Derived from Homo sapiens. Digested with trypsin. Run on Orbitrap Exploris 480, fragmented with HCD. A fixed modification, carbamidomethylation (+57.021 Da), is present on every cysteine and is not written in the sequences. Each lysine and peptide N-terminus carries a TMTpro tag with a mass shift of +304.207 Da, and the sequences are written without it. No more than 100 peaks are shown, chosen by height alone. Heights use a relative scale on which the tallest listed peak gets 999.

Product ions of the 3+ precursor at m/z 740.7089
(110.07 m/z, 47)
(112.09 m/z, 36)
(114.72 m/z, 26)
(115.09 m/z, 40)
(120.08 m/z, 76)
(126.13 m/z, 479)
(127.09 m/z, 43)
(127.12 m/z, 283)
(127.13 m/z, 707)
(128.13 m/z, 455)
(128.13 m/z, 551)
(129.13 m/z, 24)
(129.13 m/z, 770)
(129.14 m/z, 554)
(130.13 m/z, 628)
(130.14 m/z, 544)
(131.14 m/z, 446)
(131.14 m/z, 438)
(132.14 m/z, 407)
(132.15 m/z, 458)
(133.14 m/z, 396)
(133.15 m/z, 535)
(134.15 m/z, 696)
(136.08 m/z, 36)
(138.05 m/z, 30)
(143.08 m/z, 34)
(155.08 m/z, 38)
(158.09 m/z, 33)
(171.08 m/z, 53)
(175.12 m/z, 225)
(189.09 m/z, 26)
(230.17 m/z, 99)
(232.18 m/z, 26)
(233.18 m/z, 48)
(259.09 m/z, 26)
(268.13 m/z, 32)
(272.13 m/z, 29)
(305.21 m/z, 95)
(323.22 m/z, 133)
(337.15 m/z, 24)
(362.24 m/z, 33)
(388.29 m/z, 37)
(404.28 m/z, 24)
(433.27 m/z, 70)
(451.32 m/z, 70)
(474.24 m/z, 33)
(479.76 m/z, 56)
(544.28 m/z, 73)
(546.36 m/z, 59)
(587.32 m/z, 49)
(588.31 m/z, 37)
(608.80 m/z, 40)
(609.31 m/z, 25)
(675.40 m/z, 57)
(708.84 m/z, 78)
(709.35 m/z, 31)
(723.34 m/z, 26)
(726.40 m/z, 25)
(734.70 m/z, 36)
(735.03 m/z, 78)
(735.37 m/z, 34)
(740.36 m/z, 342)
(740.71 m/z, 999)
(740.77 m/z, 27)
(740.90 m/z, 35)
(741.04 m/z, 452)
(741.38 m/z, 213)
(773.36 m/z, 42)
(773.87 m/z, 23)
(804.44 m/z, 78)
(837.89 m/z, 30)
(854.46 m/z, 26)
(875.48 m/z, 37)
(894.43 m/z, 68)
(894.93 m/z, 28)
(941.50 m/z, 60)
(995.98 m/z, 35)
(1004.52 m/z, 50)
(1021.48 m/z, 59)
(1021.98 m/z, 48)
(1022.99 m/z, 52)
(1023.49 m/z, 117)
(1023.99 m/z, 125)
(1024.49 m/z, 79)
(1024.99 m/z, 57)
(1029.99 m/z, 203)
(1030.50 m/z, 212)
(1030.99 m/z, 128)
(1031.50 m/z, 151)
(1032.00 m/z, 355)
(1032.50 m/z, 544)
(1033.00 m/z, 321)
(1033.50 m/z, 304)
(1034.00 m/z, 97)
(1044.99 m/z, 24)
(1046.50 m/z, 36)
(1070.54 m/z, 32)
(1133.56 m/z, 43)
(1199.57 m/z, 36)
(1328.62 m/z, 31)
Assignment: QLEEAEEESQRINANR - secure
PTMs: only the fixed ones
Theoretical neutral mass: 2219.1103 Da
Precursor error: -2.4 ppm
Explained intensity: 73%
Cleavages seen: 11 of 15
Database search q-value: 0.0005
Species: Homo sapiens
Neutral mass: 2219.105 Da
Residues whose order the peaks leave open: S9-R11, N13-N15
Assigned peaks: 112.09 -> imm. R-NH3, 126.13 -> reporter ion, 127.12 -> reporter ion, 127.13 -> reporter ion, 128.13 -> reporter ion, 128.13 -> reporter ion, 129.13 -> reporter ion, 129.13 -> reporter ion, 129.14 -> reporter ion, 130.13 -> reporter ion, 130.14 -> reporter ion, 131.14 -> reporter ion, 131.14 -> reporter ion, 132.14 -> reporter ion, 132.15 -> reporter ion, 133.14 -> reporter ion, 133.15 -> reporter ion, 134.15 -> reporter ion, 158.09 -> y1-NH3, 175.12 -> y1, 272.13 -> y2-NH3, 305.21 -> intact tag, 433.27 -> b1, 474.24 -> y4, 479.76 -> y8 2+, 544.28 -> y9 2+, 546.36 -> b2, 587.32 -> y5, 608.80 -> y10 2+, 609.31 -> y10 2+ 13C, 675.40 -> b3, 708.84 -> y12 2+, 709.35 -> y12 2+ 13C, 726.40 -> y6-NH3, 734.70 -> p-H2O 3+, 735.03 -> p-NH3 3+, 735.37 -> p-NH3 3+ 13C, 740.71 -> p 3+, 741.04 -> p 3+ 13C, 741.38 -> p 3+ 13C2, 773.36 -> y13 2+, 773.87 -> y13 2+ 13C, 804.44 -> b4, 837.89 -> y14 2+, 854.46 -> y7-NH3, 875.48 -> b5, 894.43 -> y15 2+, 894.93 -> y15 2+ 13C, 941.50 -> y8-NH3, 1004.52 -> b6, 1070.54 -> y9-NH3, 1133.56 -> b7, 1199.57 -> y10-NH3, 1328.62 -> y11-NH3